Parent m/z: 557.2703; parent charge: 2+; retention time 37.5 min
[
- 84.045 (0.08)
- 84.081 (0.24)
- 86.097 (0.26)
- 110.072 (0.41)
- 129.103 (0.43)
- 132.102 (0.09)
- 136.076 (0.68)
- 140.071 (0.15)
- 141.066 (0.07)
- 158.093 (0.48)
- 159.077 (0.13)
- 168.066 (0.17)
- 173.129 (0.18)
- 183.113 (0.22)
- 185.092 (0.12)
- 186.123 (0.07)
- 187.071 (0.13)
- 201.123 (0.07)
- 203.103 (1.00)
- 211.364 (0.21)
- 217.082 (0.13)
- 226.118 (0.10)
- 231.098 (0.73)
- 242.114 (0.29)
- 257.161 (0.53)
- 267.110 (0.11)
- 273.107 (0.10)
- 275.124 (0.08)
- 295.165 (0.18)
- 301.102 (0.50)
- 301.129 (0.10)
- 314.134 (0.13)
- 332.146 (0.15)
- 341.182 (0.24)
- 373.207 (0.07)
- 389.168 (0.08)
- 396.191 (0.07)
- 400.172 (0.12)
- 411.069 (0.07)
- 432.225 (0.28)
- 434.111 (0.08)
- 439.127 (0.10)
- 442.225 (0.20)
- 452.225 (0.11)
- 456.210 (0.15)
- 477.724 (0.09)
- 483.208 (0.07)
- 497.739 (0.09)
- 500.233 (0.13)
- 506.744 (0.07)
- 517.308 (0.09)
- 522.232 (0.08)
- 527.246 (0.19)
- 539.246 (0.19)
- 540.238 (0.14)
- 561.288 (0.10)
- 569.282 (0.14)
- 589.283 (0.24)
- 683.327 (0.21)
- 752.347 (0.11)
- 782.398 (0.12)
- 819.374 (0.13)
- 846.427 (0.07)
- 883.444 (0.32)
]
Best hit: TETVNHHYL (0.99)
Modifications: none; Chemical formula: C49H72N14O16; Bonds covered: 8 of 8; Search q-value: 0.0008; Species: Homo sapiens; Order not fixed by the main ion series: none
Labelled peaks: [(132.102, "y1"), (295.165, "y2"), (432.225, "y3"), (569.282, "y4"), (683.327, "y5"), (782.398, "y6"), (883.444, "y7"), (442.225, "y7^2+"), (506.744, "y8^2+"), (231.098, "b2"), (332.146, "b3"), (819.374, "b7"), (497.739, "y8-H2O^2+"), (314.134, "b3-H2O"), (527.246, "b5-H2O"), (483.208, "b8-NH3^2+"), (203.103, "a2"), (173.129, "int(TV-CO)"), (183.113, "int(TV-H2O)"), (201.123, "int(TV)"), (275.124, "int(HH)"), (301.129, "int(HY)"), (389.168, "int(NHH)"), (452.225, "int(TVNH)"), (84.045, "imm E-H2O"), (86.097, "imm L/I"), (110.072, "imm H"), (136.076, "imm Y")]

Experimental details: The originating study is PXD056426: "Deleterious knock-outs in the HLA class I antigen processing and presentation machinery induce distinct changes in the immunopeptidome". Sample origin: Homo sapiens. Sample conditions: strain: HAP1; material: cultured cells; extract: HLA class I immunopeptides (W6/32 immunoprecipitation). Digestion: none; peptides measured without protease treatment. The peptide ions were fragmented by HCD; the mass spectrometer was Q Exactive HF.